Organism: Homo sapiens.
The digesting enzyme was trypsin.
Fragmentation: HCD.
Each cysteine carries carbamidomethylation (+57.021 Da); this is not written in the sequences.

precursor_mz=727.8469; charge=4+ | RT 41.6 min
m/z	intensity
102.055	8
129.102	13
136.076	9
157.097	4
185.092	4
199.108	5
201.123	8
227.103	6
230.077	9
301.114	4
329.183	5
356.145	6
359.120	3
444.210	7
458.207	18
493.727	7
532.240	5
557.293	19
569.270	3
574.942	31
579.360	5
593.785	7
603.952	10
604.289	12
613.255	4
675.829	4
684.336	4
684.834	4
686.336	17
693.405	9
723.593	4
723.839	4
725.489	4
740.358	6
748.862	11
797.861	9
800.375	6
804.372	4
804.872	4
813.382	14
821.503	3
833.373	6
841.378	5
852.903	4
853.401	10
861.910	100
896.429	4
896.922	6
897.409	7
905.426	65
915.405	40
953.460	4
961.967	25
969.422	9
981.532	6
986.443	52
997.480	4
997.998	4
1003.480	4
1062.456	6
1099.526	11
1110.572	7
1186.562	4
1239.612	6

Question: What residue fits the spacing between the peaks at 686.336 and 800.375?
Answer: They sit 114.039 apart, and that matches asparagine (N) (residue mass 114.043).

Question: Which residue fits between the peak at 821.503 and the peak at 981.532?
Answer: For a gap of 160.029, the match is cysteine (C) with carbamidomethylation, with residue mass 160.031.

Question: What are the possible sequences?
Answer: KAEDIENDALSPEEQEECKNYLRK
Conf.: 99%
Other contenders: none in contention

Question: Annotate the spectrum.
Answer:
* 861.910 = y(13)²⁺
* 905.426 = y(14)²⁺
* 986.443 = b(9)
* 915.405 = b(8)
* 574.942 = y(13)³⁺
* 961.967 = y(15)²⁺
* 557.293 = b(5)
* 458.207 = b(8)²⁺
* 686.336 = b(6)
* 813.382 = y(12)²⁺
* 129.102 = y(1)-H2O
* 604.289 = y(14)³⁺ iso1
* 748.862 = y(11)²⁺
* 1099.526 = b(10)
* 853.401 = y(13)-NH3²⁺
* 603.952 = y(14)³⁺
* 693.405 = y(5)
* 969.422 = b(9)-NH3
* 136.076 = Y immonium
* 230.077 = ND internal
* 102.055 = E immonium
* 201.123 = LS internal
* 444.210 = b(4)
* 1110.572 = y(8)
* 593.785 = b(11)²⁺
* 493.727 = b(9)²⁺
* 227.103 = PE internal
* 800.375 = b(7)
* 1239.612 = y(9)
* 356.145 = PEE internal
* 981.532 = y(7)
* 199.108 = PE-CO internal
* 329.183 = b(3)
* 579.360 = y(4)
* 953.460 = y(15)-NH3²⁺
* 997.480 = y(16)²⁺
* 804.872 = y(12)-NH3²⁺
* 185.092 = SP internal
* 1186.562 = b(11)
* 852.903 = y(13)-H2O²⁺
* 301.114 = NDA internal
* 157.097 = SP-CO internal
* 684.834 = y(10)²⁺ iso1
* 804.372 = y(12)-H2O²⁺
* 684.336 = y(10)²⁺
* 675.829 = y(10)-NH3²⁺
* 723.593 = p-NH3⁴⁺
* 723.839 = p-NH3⁴⁺ iso1
* 359.120 = END internal
* 821.503 = y(6)

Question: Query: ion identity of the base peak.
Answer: m/z 861.910 is y(13)²⁺: the last 13 residues (PEEQEECKNYLRK), charge 2+.